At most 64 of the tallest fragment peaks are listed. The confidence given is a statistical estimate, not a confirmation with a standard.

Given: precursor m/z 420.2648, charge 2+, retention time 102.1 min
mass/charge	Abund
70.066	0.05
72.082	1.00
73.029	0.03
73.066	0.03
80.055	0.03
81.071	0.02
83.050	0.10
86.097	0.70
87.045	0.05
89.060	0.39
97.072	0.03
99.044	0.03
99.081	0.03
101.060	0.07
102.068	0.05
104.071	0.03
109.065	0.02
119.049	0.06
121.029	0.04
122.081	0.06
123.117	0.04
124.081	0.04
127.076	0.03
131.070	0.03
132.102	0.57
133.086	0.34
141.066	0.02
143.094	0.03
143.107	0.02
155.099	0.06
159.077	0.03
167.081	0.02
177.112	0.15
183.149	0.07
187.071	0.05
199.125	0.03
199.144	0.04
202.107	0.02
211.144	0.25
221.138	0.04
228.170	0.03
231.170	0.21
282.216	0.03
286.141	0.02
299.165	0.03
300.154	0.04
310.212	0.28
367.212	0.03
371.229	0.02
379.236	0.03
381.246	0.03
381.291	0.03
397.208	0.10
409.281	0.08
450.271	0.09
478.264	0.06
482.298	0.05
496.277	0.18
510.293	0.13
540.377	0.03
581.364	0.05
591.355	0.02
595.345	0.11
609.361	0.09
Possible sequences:
* ADIPLVVL (very strong)
Mods: none
Molecular formula: C40H70N8O11
Monoisotopic mass: 838.5164 Da
Intensity explained: 59%
Cleavages seen: 6 of 7
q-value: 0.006
Species: Homo sapiens
Order not fixed by the main ion series: A1-D2
Ions assigned: imm P (70.066), imm V (72.082), imm L/I (86.097), y1 (132.102), a2 (159.077), int(IP-28) (183.149), b2 (187.071), int(VV) (199.144), int(IP) (211.144), y2 (231.170), b3 (300.154), int(PLV) (310.212), b4 (397.208), int(PLVV) (409.281), a5 (482.298), b5 (510.293), y5 (540.377), a6 (581.364), b6-18 (591.355), b6 (609.361)

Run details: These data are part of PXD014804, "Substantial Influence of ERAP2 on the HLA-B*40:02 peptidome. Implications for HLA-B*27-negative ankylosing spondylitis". organism=Homo sapiens. The study asks how the aminopeptidase ERAP2 shapes the peptide repertoire presented by HLA-B*40:02, an MHC class I allele linked to ankylosing spondylitis. HLA-B*40:02-bound peptides from wild-type and CRISPR ERAP2-knockout C1R-B*40:02 transfectant cells were compared by label-free quantitative LC-MS/MS, with three independent preparations per cell line. Sample details: strain: HMy2.C1R transfected with HLA-B*40:02; material: B lymphoblastoid cells; extract: HLA class I-bound peptides (W6/32 immunoaffinity, acid elution). There was no protease digestion in this experiment. Data were collected with HCD fragmentation on Q Exactive.